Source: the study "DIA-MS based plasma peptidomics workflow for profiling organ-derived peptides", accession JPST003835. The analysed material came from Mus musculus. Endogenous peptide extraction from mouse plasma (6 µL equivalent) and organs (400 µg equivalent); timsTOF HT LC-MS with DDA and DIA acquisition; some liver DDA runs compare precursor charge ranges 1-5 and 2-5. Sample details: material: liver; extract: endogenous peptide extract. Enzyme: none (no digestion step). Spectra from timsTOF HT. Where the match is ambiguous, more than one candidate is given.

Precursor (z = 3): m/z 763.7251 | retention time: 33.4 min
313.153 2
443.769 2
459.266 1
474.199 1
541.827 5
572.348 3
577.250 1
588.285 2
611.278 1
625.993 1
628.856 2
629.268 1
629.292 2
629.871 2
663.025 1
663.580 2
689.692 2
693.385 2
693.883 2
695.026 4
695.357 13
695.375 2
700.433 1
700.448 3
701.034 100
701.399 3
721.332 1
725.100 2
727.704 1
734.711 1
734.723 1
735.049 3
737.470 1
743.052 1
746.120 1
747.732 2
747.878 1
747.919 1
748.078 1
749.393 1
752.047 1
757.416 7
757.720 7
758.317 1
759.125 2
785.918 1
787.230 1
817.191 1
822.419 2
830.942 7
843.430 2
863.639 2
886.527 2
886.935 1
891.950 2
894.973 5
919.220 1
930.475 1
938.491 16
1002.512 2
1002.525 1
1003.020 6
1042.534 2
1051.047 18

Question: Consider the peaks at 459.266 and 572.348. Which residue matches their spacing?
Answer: Observed difference: 113.082. Matching residue: leucine or isoleucine (L/I). Residue mass: 113.084.

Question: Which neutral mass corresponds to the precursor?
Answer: By the relation M = (m/z − 1.00728) × 3, M is 2288.153 Da.

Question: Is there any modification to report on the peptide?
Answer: No reportable modification.

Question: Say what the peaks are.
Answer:
* 313.153 = int(PQS)
* 443.769 = y(7) 2+
* 459.266 = y(4)
* 541.827 = y(9) 2+
* 572.348 = y(5)
* 611.278 = b(6)-H2O
* 628.856 = y(11) 2+
* 629.292 = b(6)
* 693.385 = y(12) 2+
* 693.883 = y(12) 2+ isotope
* 700.448 = y(6)
* 701.034 = y(18) 3+
* 734.711 = y(19) 3+
* 735.049 = y(19) 3+ isotope
* 757.416 = y(13) 2+
* 757.720 = parent-H2O 3+
* 822.419 = y(14)-NH3 2+
* 830.942 = y(14) 2+
* 886.527 = y(7)
* 894.973 = y(15) 2+
* 938.491 = y(16) 2+
* 1002.525 = y(17) 2+
* 1042.534 = y(18)-NH3 2+
* 1051.047 = y(18) 2+

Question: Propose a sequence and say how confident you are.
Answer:
1) STPQSQFQESSPVWKLGRLN [firm, 99%]